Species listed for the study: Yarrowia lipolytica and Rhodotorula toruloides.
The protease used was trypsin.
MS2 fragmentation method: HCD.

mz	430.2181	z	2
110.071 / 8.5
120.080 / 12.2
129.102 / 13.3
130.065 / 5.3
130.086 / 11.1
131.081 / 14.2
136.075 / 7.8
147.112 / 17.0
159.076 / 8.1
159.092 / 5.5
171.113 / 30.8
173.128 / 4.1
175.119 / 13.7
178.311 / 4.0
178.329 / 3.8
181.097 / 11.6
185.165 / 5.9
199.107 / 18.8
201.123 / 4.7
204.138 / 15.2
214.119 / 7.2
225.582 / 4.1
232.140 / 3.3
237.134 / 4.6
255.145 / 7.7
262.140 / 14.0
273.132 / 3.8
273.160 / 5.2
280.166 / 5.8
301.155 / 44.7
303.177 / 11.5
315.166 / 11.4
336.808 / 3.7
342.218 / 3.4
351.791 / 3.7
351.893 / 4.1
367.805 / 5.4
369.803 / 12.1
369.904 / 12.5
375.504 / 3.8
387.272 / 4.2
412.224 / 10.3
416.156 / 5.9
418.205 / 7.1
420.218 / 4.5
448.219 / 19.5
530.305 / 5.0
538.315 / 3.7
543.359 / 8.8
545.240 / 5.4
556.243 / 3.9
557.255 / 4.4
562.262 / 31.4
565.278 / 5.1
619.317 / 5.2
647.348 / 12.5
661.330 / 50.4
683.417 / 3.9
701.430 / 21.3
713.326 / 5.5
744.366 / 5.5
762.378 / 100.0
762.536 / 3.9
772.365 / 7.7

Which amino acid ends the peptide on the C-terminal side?
Lysine, symbol K.

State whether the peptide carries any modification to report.
No reportable modification.

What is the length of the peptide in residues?
Its length is 7 residues.

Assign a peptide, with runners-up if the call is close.
* PTVNWDK - 0.99

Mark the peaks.
y1: 147.112
y2: 262.140
y3: 448.219
y4: 562.262
y5: 661.330
y6: 762.378
b2: 199.107
b6: 713.326
y1-H2O: 129.102
y1-NH3: 130.086
y4-NH3: 545.240
y6-H2O: 744.366
b2-H2O: 181.097
b3-H2O: 280.166
a2: 171.113
internal TV-CO: 173.128
internal TV: 201.123
internal VN: 214.119
internal TVN: 315.166
internal NWD: 416.156
imm(W): 159.092

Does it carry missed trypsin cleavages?
There are none.

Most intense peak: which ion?
m/z 762.378 is assigned as y6, that is, the last 6 residues (TVNWDK), charge 1+.